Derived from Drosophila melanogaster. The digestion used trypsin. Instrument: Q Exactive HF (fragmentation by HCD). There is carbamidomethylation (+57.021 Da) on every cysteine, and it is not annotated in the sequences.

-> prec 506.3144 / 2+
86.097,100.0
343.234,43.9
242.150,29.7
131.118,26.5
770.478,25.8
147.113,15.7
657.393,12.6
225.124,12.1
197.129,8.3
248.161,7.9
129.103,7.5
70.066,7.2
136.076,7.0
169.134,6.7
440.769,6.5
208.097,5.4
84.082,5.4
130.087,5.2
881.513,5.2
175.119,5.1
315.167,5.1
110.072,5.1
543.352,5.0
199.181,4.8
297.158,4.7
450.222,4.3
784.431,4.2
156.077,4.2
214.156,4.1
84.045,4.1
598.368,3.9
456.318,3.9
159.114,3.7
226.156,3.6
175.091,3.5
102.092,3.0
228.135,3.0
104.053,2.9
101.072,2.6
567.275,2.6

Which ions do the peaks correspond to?
| m/z | ion |
|---|---|
| 147.113 | y1+ |
| 343.234 | y3+ |
| 456.318 | y4+ |
| 543.352 | y5+ |
| 657.393 | y6+ |
| 770.478 | y7+ |
| 242.150 | b2+ |
| 129.103 | y1-H2O+ |
| 130.087 | y1-NH3+ |
| 881.513 | y8-NH3+ |
| 440.769 | y8-H2O++ |
| 225.124 | b2-NH3+ |
| 214.156 | a2+ |
| 169.134 | PV-CO internal |
| 197.129 | PV internal |
| 228.135 | IN internal |
| 297.158 | INS-H2O internal |
| 315.167 | INS internal |
| 70.066 | immonium P |
| 84.045 | immonium Q-NH3 |
| 84.082 | immonium K-NH3 |
| 86.097 | immonium L/I |
| 101.072 | immonium Q |

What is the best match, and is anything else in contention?
LQINSLPVK
Estimated confidence: 0.99
Next best: none close

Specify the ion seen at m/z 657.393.
The signal at m/z 657.393 is annotated y6+: the last 6 residues (NSLPVK), charge 1+.

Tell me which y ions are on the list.
y1, y3, y4, y5, y6 and y7.

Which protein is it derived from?
Laminin subunit alpha (LanA, Q00174), residues 3360 to 3368; number of other genes with the same peptide: 1.

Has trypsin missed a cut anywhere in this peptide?
None were missed.